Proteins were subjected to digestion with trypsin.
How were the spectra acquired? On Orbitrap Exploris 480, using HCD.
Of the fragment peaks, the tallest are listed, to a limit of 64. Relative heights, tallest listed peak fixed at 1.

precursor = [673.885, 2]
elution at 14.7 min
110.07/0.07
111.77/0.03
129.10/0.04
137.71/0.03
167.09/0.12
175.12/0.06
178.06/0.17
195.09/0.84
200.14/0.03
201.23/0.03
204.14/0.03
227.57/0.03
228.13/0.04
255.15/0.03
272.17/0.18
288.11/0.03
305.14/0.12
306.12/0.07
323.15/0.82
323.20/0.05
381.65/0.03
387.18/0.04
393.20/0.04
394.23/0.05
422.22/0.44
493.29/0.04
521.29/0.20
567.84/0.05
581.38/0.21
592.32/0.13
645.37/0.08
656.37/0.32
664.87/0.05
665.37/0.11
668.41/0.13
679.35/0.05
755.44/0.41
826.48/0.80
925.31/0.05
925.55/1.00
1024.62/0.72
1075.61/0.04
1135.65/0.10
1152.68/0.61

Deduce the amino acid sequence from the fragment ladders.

With m/z 673.885 and charge 2+, the precursor has a neutral mass of 1345.755 Da.

y series from the C-terminal end, starting value H2O + H+ (19.018):
y1 175.12: +156.10 = R
y2 272.17: +97.05 = P
y 581.38: +309.21 = a gap, not read here
y 668.41: +87.03 = S
y 755.44: +87.03 = S
y 826.48: +71.04 = A
y 925.55: +99.07 = V
y 1024.62: +99.07 = V
y 1152.68: +128.06 = Q
From: last y ion; to: whole peptide (MH+); difference: 194.08 = a mass that would fit G + H

The b-ion series, read from the N-terminus, with a start of 1.007 (one proton):
b2 195.09: +194.08 = a mass that would fit G + H
b3 323.15: +128.06 = Q
b4 422.22: +99.07 = V
b5 521.29: +99.07 = V
b6 592.32: +71.03 = A
b7 679.35: +87.03 = S

These singly charged ions give only part of the sequence: <gap 194.08>QVVASS<gap 309.21>PR.

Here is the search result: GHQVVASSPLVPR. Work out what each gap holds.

194.08 Da is GH, whose residues add up to 194.080.
309.21 Da is PLV, whose residues add up to 309.205.
The whole peptide comes to 1345.747 Da, against 1345.755 measured.

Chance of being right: 99%
Fragment annotation: immonium H at 110.07, a(2) at 167.09, y(1) at 175.12, b(2) at 195.09, internal-QV-CO at 200.14, internal-QV at 228.13, y(2)-NH3 at 255.15, y(2) at 272.17, b(3)-H2O at 305.14, b(3)-NH3 at 306.12, b(3) at 323.15, b(4) at 422.22, a(5) at 493.29, b(5) at 521.29, y(11)-H2O++ at 567.84, y(5) at 581.38, b(6) at 592.32, y(12)++ at 645.37, p-H2O++ at 664.87, p-NH3++ at 665.37, y(6) at 668.41, b(7) at 679.35, y(7) at 755.44, y(8) at 826.48, y(9) at 925.55, y(10) at 1024.62, y(11)-NH3 at 1135.65, y(11) at 1152.68